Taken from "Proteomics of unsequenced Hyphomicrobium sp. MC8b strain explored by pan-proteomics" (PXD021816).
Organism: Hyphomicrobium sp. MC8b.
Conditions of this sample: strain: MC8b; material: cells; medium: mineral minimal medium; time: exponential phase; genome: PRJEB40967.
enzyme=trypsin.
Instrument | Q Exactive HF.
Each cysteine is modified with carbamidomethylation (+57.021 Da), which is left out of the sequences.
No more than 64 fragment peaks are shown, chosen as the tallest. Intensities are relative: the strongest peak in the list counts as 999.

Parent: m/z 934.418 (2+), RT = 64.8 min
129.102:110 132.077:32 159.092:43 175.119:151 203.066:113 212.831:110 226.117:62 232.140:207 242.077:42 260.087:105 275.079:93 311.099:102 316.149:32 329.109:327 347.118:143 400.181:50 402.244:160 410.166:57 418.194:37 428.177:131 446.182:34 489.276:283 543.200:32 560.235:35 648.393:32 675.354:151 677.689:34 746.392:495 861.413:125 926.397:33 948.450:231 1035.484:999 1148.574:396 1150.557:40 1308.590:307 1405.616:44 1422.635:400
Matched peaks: 175.119 [y1], 232.140 [y2], 402.244 [y4], 675.354 [y6], 746.392 [y7], 861.413 [y8], 948.450 [y9], 1035.484 [y10], 1148.574 [y11], 1308.590 [y12], 1422.635 [y13], 203.066 [b2], 260.087 [b3], 347.118 [b4], 446.182 [b5], 560.235 [b6], 1405.616 [y13-NH3], 242.077 [b3-H2O], 329.109 [b4-H2O], 428.177 [b5-H2O], 543.200 [b6-NH3], 418.194 [a5], 275.079 [internal NC]
Peptide matches:
- SDGSVNCISSDALCGLGR [confident, 99%]
Mods: only the fixed ones | Formula: C72H122N24O30S2 | Calculated monoisotopic mass: 1866.8200 Da | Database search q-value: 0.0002 | Observed mass: 1866.821 Da